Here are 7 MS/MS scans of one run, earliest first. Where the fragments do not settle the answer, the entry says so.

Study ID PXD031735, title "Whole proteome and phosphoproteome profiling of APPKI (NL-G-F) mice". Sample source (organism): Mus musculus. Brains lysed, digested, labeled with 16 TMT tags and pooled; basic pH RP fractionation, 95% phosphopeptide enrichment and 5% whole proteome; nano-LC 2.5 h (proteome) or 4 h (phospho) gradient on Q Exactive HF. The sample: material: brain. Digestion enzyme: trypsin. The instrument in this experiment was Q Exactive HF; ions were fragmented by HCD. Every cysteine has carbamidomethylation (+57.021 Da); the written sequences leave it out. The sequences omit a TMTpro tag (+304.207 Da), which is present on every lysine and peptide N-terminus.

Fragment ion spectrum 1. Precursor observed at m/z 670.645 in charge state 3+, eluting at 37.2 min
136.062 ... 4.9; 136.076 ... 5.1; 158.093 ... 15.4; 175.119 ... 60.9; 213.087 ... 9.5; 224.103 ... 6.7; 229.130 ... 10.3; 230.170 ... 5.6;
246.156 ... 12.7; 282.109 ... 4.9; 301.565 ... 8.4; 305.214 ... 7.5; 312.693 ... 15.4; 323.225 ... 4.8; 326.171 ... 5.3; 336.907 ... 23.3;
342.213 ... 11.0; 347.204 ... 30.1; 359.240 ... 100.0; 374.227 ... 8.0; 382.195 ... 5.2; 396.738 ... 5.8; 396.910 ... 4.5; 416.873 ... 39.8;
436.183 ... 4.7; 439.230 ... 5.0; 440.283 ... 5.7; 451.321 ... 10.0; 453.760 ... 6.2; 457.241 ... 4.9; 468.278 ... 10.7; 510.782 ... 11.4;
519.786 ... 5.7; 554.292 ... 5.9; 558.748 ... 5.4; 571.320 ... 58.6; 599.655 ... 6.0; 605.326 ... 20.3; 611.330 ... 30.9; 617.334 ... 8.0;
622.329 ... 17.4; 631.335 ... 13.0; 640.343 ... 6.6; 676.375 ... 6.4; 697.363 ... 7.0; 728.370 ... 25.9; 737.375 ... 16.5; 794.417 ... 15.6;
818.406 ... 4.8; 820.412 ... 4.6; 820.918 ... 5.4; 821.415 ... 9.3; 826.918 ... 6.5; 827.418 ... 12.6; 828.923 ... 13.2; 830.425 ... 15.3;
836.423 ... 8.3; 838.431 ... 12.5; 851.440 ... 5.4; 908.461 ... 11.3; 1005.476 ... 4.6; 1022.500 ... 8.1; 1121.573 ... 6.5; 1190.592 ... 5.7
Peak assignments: 175.119 -> y1; 246.156 -> y2; 359.240 -> y3; 571.320 -> y5; 468.278 -> b1; 312.693 -> b2++; 158.093 -> y1-NH3; 229.130 -> y2-NH3; 342.213 -> y3-NH3; 457.241 -> y4-NH3; 554.292 -> y5-NH3; 640.343 -> y6-H3PO4; 697.363 -> y7-H3PO4; 794.417 -> y8-H3PO4; 851.440 -> y9-H3PO4; 908.461 -> y10-H3PO4; 1022.500 -> y11-H3PO4; 1121.573 -> y12-H3PO4; 347.204 -> b3-H3PO4++; 396.738 -> b4-H3PO4++; 453.760 -> b5-H3PO4++; 510.782 -> b7-H3PO4++; 440.283 -> a1; 213.087 -> int. PD; 326.171 -> int. PDL; 136.076 -> imm. Y; 305.214 -> whole tag
Likeliest peptide: YRS[+79.9663]VNGGPGS[+79.9663]PDLAR, firm
Modifications: phosphorylation on S3 and phosphorylation on S10
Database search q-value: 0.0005
Species: Mus musculus
Observed mass: 2008.913 Da
Residues whose order the peaks leave open: S3-S10, P11-D12

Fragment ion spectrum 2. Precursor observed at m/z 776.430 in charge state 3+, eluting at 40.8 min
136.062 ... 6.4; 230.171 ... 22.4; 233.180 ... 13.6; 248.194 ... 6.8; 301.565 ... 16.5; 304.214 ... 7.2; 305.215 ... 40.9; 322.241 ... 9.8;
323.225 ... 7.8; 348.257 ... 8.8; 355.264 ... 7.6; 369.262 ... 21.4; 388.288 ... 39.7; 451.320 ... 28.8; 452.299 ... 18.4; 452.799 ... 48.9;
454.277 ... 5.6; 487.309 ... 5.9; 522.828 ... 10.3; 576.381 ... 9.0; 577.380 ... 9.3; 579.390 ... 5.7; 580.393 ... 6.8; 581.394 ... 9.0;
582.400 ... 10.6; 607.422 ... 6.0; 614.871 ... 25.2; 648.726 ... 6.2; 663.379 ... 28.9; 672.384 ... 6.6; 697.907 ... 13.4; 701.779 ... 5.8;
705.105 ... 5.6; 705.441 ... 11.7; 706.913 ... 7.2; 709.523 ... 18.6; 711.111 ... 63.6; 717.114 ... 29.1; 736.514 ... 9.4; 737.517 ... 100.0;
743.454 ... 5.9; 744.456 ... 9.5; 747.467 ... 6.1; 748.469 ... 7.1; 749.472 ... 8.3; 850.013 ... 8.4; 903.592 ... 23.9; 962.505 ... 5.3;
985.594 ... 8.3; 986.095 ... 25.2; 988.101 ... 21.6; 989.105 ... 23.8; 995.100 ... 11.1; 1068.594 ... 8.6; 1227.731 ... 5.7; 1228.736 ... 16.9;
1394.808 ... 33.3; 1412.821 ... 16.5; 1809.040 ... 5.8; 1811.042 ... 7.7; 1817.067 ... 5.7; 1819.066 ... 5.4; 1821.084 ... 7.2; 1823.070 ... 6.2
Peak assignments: 451.320 -> y1; 607.422 -> y2; 304.214 -> y2++; 452.799 -> y5++; 737.517 -> b1; 369.262 -> b1++; 487.309 -> y6-H3PO4++; 522.828 -> y7-H3PO4++; 1228.736 -> y9-H3PO4; 614.871 -> y9-H3PO4++; 903.592 -> b3-H3PO4; 452.299 -> b3-H3PO4++; 709.523 -> a1; 454.277 -> int. PTVR; 305.215 -> whole tag
Likeliest peptide: KPS[+79.9663]PSAS[+79.9663]PTVRK, firm
Modifications: phosphorylation on S3 and phosphorylation on S7
Species: Mus musculus
Observed mass: 2326.268 Da
Residues whose order the peaks leave open: P2-S7, P8-V10

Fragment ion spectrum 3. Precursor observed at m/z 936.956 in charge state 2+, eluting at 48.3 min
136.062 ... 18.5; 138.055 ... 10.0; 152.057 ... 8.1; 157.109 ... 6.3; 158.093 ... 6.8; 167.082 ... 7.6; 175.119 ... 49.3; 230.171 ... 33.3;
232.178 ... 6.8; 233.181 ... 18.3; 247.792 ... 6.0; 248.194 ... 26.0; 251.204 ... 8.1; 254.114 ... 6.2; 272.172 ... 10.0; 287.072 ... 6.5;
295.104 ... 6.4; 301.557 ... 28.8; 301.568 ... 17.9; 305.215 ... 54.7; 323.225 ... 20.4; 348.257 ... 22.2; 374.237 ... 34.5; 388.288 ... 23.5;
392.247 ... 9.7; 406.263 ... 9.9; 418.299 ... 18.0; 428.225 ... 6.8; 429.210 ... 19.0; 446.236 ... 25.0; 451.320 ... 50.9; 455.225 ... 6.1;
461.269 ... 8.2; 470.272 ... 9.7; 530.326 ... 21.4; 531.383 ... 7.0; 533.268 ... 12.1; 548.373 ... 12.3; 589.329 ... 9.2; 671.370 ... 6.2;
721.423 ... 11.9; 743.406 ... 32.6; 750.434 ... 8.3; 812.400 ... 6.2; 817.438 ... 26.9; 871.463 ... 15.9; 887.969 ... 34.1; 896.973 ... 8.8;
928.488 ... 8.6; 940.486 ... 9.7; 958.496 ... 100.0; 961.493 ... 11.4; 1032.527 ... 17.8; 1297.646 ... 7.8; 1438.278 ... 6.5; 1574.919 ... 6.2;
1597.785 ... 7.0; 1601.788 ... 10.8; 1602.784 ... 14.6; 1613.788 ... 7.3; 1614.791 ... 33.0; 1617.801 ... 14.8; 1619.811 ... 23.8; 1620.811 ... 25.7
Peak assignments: 175.119 -> y1; 446.236 -> y4; 533.268 -> y5; 743.406 -> y7; 871.463 -> y9; 958.496 -> y10; 392.247 -> b1; 157.109 -> y1-H2O; 158.093 -> y1-NH3; 428.225 -> y4-H2O; 429.210 -> y4-NH3; 940.486 -> y10-H2O; 1297.646 -> y13-NH3; 461.269 -> b2-H3PO4; 589.329 -> b3-H3PO4; 817.438 -> b5-H3PO4; 961.493 -> b7-H3PO4; 1032.527 -> b8-H3PO4; 887.969 -> precursor-H3PO4++; 305.215 -> whole tag
Likeliest peptide: SS[+79.9663]QLDSGAPLSPSSR, good or S[+79.9663]SQLDSGAPLSPSSR, speculative
Modifications: phosphorylation on S2
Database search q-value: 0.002
Species: Mus musculus
Observed mass: 1871.897 Da
Residues whose order the peaks leave open: S2-D5, G7-A8, P9-L10, P12-S14

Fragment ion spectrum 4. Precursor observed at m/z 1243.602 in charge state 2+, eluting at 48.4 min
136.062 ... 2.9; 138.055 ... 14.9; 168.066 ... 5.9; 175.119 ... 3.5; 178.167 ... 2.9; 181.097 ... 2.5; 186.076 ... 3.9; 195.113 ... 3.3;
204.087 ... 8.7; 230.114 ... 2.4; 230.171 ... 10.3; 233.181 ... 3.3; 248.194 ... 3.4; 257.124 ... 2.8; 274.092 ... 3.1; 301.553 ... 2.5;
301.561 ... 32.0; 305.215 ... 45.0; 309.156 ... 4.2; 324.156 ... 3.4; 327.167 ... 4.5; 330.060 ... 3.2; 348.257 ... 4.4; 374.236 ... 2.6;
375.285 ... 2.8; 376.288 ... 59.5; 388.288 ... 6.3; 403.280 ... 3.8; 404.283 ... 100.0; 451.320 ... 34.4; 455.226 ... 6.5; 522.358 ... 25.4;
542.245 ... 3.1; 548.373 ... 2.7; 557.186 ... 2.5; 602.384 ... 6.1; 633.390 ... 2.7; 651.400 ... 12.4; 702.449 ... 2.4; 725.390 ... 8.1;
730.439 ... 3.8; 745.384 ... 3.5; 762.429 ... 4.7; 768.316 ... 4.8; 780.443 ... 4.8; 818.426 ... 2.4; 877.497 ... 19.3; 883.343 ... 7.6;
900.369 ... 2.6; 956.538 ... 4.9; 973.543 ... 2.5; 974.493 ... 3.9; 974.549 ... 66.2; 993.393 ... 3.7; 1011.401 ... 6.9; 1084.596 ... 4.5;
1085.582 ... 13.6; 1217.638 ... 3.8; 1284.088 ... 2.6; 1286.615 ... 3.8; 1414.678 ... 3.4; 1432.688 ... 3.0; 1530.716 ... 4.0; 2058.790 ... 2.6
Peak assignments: 451.320 -> y1; 522.358 -> y2; 651.400 -> y3; 780.443 -> y4; 877.497 -> y5; 974.549 -> y6; 1217.638 -> y8; 404.283 -> b1; 602.384 -> b3; 730.439 -> b4; 633.390 -> y3-H2O; 762.429 -> y4-H2O; 956.538 -> y6-H2O; 1084.596 -> y7-H2O; 1085.582 -> y7-NH3; 1530.716 -> y11-H3PO4; 1286.615 -> b9-H3PO4; 1414.678 -> b10-H3PO4; 376.288 -> a1; 702.449 -> a4; 195.113 -> int. PP; 230.114 -> int. TQ; 257.124 -> int. QQ; 309.156 -> int. PTQ-H2O; 324.156 -> int. PPE; 327.167 -> int. PTQ; 455.226 -> int. PTQQ; 305.215 -> whole tag
Likeliest peptide: VPTQQS[+79.9663]EDDQPPEEAK, firm
Modifications: phosphorylation on S6
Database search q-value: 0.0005
Species: Mus musculus
Observed mass: 2485.189 Da
Residues whose order the peaks leave open: P2-T3, Q5-D8, D9-Q10

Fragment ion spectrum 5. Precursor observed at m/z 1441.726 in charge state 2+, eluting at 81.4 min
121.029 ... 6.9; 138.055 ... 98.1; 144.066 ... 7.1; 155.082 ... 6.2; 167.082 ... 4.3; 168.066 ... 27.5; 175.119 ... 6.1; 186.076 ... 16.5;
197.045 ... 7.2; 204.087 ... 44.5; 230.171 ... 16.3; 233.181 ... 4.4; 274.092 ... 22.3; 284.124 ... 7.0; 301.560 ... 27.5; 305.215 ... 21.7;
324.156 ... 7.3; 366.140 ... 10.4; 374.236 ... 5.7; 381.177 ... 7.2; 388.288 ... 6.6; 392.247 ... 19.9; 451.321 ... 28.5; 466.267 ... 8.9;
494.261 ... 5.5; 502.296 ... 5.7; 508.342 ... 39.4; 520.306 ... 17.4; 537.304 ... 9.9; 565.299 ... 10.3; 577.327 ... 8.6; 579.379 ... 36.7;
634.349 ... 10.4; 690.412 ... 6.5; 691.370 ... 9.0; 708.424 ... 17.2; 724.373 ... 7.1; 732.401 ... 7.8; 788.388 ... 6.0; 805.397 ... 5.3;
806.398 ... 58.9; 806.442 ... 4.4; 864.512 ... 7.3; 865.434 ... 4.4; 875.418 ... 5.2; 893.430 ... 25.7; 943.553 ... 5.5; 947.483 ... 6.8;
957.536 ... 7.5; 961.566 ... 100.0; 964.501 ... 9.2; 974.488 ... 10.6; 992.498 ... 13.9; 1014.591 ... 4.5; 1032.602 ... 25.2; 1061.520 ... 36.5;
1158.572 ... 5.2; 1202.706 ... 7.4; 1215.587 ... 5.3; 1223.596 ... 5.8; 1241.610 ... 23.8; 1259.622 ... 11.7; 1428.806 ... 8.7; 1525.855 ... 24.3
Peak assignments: 451.321 -> y1; 508.342 -> y2; 579.379 -> y3; 708.424 -> y4; 864.512 -> y6; 961.566 -> y7; 1032.602 -> y8; 1202.706 -> y10; 1428.806 -> y12; 1525.855 -> y13; 392.247 -> b1; 520.306 -> b2; 577.327 -> b3; 634.349 -> b4; 691.370 -> b5; 806.398 -> b6; 893.430 -> b7; 992.498 -> b8; 690.412 -> y4-H2O; 943.553 -> y7-H2O; 1014.591 -> y8-H2O; 502.296 -> b2-H2O; 788.388 -> b6-H2O; 875.418 -> b7-H2O; 974.488 -> b8-H2O; 1061.520 -> b9-H3PO4; 1158.572 -> b10-H3PO4; 1259.622 -> b11-H3PO4; 865.434 -> a7; 964.501 -> a8; 155.082 -> int. PG; 284.124 -> int. PEG; 324.156 -> int. PPE; 381.177 -> int. PPEG; 494.261 -> int. PPEGL; 565.299 -> int. PPEGLA; 305.215 -> whole tag
Likeliest peptide: SQGGGDSVS[+79.9663]PTPPEGLAPGVEAGK, good or SQGGGDSVSPT[+79.9663]PPEGLAPGVEAGK, speculative
Modifications: phosphorylation on S9
Species: Mus musculus
Observed mass: 2881.437 Da
Residues whose order the peaks leave open: S9-T11, P13-E14, G15-L16, G19-V20

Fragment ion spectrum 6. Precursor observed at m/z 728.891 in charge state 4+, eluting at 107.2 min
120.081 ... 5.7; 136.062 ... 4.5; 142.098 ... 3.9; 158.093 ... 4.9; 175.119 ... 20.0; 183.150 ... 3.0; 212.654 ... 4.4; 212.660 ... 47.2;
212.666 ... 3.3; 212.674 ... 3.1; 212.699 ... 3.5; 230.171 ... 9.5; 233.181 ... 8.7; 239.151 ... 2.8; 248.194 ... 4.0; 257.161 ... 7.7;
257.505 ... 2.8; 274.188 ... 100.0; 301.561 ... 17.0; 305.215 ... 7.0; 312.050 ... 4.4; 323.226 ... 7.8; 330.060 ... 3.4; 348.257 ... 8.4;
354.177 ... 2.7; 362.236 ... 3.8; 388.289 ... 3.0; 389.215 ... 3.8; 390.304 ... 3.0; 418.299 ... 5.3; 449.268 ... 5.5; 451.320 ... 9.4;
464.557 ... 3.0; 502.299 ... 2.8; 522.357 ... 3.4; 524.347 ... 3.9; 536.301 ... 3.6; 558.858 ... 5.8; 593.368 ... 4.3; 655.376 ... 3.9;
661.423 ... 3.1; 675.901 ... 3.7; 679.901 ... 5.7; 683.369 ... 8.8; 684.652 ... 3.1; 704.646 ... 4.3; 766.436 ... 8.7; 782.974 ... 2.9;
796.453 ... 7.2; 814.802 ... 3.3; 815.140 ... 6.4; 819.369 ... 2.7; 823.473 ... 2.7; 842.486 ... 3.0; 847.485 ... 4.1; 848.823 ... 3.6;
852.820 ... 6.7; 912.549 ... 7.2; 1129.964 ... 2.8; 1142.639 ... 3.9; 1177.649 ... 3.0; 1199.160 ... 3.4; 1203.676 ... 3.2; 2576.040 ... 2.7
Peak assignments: 175.119 -> y1; 274.188 -> y2; 389.215 -> y3; 502.299 -> y4; 524.347 -> y6++; 362.236 -> b1; 449.268 -> b2; 536.301 -> b3; 683.369 -> b4; 796.453 -> b5; 766.436 -> b9++; 158.093 -> y1-NH3; 257.161 -> y2-NH3; 558.858 -> y7-H3PO4++; 655.376 -> a4; 661.423 -> int. KLD; 120.081 -> imm. F; 305.215 -> whole tag
Likeliest peptide: GSSFLTSKDS[+79.9663]S[+79.9663]LKLDVR, good
Modifications: phosphorylation on S10 and phosphorylation on S11
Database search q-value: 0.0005
Species: Mus musculus
Observed mass: 2911.535 Da
Residues whose order the peaks leave open: T6-D9, L12-K13

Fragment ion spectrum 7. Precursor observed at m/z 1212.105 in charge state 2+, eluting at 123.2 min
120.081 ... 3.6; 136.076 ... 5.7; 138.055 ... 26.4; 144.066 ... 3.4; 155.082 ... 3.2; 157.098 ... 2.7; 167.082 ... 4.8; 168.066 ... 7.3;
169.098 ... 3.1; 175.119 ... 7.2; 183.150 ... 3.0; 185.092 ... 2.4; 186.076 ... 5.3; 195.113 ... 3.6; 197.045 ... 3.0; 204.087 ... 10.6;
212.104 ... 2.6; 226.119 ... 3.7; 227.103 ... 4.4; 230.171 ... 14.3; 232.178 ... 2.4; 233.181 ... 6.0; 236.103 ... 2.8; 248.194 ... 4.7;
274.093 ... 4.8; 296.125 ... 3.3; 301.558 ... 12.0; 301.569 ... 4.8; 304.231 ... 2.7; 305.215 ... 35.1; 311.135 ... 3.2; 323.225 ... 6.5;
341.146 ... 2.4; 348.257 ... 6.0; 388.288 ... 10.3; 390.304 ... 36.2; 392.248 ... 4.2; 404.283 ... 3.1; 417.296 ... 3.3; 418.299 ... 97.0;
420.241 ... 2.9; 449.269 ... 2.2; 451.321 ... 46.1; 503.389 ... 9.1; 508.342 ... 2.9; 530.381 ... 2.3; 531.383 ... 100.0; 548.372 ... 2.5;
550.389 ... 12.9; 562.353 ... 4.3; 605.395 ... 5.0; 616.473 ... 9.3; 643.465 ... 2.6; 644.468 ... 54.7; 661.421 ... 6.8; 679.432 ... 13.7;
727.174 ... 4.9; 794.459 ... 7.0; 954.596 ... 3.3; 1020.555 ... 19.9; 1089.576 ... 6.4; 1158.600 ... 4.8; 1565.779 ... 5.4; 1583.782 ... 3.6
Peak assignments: 451.321 -> y1; 550.389 -> y2; 679.432 -> y3; 794.459 -> y4; 1020.555 -> y6; 418.299 -> b1; 531.383 -> b2; 644.468 -> b3; 661.421 -> y3-H2O; 1089.576 -> y7-H3PO4; 954.596 -> b7-H3PO4; 390.304 -> a1; 503.389 -> a2; 616.473 -> a3; 155.082 -> int. PG; 157.098 -> int. PS-CO; 167.082 -> int. PS-H2O; 185.092 -> int. PS; 227.103 -> int. PE; 305.215 -> whole tag
Likeliest peptide: LLLPGSS[+79.9663]PSS[+79.9663]PEDEVK, tentative or LLLPGS[+79.9663]SPSS[+79.9663]PEDEVK, speculative or LLLPGSSPS[+79.9663]S[+79.9663]PEDEVK, speculative
Species: Mus musculus
Observed mass: 2422.195 Da